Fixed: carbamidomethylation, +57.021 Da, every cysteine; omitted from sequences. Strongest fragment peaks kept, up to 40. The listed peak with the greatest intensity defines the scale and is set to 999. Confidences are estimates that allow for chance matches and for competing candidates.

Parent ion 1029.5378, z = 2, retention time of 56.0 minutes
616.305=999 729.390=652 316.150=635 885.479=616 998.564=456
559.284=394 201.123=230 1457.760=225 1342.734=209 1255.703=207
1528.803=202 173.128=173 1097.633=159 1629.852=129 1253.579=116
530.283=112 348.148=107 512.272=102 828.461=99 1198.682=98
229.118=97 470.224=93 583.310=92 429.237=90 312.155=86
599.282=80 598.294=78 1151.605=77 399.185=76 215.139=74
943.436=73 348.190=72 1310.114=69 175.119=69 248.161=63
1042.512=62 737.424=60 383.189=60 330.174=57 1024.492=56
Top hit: SLDLTADSGTVLGVLGPNGSGK
Certainty: 0.99
Modifications: none | Chemical formula: C87H148N24O33 | Calculated mass: 2057.0641 Da | Precursor error: -1.5 ppm | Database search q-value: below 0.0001 | Protein: ABC transport protein, ATP-binding component (FRAAL3531, Q0RJY6) | Protein positions: 37-58 | Precursor neutral mass: 2057.061 Da | Order not fixed by the main ion series: S1-L2, P17-N18, G19-K22
Identified fragments: 173.128 = a(2), 201.123 = b(2), 215.139 = int. LT, 229.118 = int. LD, 316.150 = b(3), 330.174 = y(4)-H2O, 348.190 = y(4), 429.237 = b(4), 512.272 = b(5)-H2O, 530.283 = b(5), 559.284 = y(6), 583.310 = b(6)-H2O, 598.294 = y(7)-H2O, 599.282 = y(7)-NH3, 616.305 = y(7), 729.390 = y(8), 828.461 = y(9), 885.479 = y(10), 943.436 = b(10)-H2O, 998.564 = y(11), 1042.512 = b(11)-H2O, 1097.633 = y(12), 1198.682 = y(13), 1255.703 = y(14), 1342.734 = y(15), 1457.760 = y(16), 1528.803 = y(17), 1629.852 = y(18)

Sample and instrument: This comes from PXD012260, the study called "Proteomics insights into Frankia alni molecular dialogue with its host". Species of origin: Frankia alni ACN14a. Protein digestion was performed with trypsin. Note that the instrument was Q Exactive.